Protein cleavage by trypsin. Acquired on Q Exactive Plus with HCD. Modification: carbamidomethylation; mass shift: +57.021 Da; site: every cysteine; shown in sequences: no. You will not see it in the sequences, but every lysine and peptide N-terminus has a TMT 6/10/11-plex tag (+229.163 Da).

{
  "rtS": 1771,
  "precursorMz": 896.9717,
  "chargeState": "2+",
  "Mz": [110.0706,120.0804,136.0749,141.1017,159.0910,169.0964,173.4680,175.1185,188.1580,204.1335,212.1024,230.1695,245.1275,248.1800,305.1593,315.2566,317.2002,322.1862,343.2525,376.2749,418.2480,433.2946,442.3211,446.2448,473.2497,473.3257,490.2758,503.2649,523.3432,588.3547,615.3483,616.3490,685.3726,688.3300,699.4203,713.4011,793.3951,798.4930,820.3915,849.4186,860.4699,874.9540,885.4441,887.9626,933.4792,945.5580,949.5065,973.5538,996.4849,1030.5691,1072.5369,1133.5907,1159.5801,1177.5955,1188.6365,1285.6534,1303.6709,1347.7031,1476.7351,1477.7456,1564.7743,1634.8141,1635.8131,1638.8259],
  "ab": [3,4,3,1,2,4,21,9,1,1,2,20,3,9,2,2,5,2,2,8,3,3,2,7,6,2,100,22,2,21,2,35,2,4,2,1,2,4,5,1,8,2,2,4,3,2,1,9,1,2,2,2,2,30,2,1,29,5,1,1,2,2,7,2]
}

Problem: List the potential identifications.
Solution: {"SEGIPFIGGTDPAFR": "very strong"}

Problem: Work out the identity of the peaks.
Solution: 490.2758 is y4 | 616.3490 is b4 | 1177.5955 is y11 | 1303.6709 is b11 | 503.2649 is b3 | 588.3547 is a4 | 230.1695 is tag ion | 973.5538 is b7 | 175.1185 is y1 | 860.4699 is b6 | 446.2448 is b2 | 473.2497 is y4-NH3 | 1347.7031 is y13 | 820.3915 is y8 | 317.2002 is b1 | 169.0964 is int PA | 120.0804 is imm. F | 887.9626 is precursor-H2O^2 | 418.2480 is a2 | 933.4792 is y9 | 245.1275 is int PF | 945.5580 is a7 | 322.1862 is y2 | 305.1593 is y2-NH3 | 1030.5691 is b8 | 1188.6365 is b10 | 1159.5801 is y11-H2O | 1285.6534 is b11-H2O | 141.1017 is int PA-CO | 713.4011 is b5 | 1477.7456 is y14 isotope | 1476.7351 is y14